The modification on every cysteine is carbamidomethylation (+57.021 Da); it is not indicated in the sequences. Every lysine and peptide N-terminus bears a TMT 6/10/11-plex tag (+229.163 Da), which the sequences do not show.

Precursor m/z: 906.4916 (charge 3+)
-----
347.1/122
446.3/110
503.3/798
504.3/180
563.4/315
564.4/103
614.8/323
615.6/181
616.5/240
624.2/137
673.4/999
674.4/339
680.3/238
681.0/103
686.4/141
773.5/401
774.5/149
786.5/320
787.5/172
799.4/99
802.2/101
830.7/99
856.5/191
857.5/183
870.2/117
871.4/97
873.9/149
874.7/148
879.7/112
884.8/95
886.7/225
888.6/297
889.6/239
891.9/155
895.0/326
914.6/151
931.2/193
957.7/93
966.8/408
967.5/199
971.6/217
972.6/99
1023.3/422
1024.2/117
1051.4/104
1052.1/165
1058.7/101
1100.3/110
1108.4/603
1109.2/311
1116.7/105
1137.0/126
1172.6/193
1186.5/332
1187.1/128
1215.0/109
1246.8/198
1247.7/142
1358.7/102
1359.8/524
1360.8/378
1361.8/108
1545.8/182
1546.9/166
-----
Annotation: 347.1 [y_3]; 446.3 [y_4]; 503.3 [y_5]; 504.3 [y_5 isotope]; 563.4 [b_3]; 564.4 [b_3 isotope]; 616.5 [y_6]; 673.4 [y_7]; 674.4 [y_7 isotope]; 773.5 [b_5]; 774.5 [b_5 isotope]; 786.5 [y_8]; 787.5 [y_8 isotope]; 802.2 [b_13²⁺]; 830.7 [b_14²⁺]; 873.9 [b_15²⁺]; 886.7 [b_6]; 914.6 [y_10]; 931.2 [b_17²⁺]; 957.7 [b_18-H2O²⁺]; 966.8 [b_18²⁺]; 971.6 [y_11]; 972.6 [y_11 isotope]; 1023.3 [b_19²⁺]; 1058.7 [y_12]; 1108.4 [b_21²⁺]; 1137.0 [b_22²⁺]; 1172.6 [y_14]; 1186.5 [b_23²⁺]; 1215.0 [b_24²⁺]; 1246.8 [b_9]; 1247.7 [b_9 isotope]; 1358.7 [y_16]; 1359.8 [b_10]; 1360.8 [b_10 isotope]; 1545.8 [b_12]; 1546.9 [b_12 isotope]
Call: FSVPILCTVIGEGGSGGALGIGVGDR
Conf.: very high
PTMs: only the fixed ones
Theoretical neutral mass: 2716.4421 Da
Error: +4.0 ppm
Protein: Acetyl-coenzyme A carboxylase carboxyl transferase subunit alpha (accA, Q54766)
Taxon: Synechococcus elongatus
Neutral mass: 2716.453 Da
Order taken from the database: F1-V3, P4-I5, C7-V9, G11-E12, D25-R26

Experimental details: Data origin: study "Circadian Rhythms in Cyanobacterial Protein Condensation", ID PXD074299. Organism of origin: Synechococcus elongatus PCC 7942 = FACHB-805. Peptides were produced with trypsin as the protease. Spectra were recorded on Orbitrap Fusion Lumos using CID fragmentation. Fragment m/z values are accurate only to about 0.5.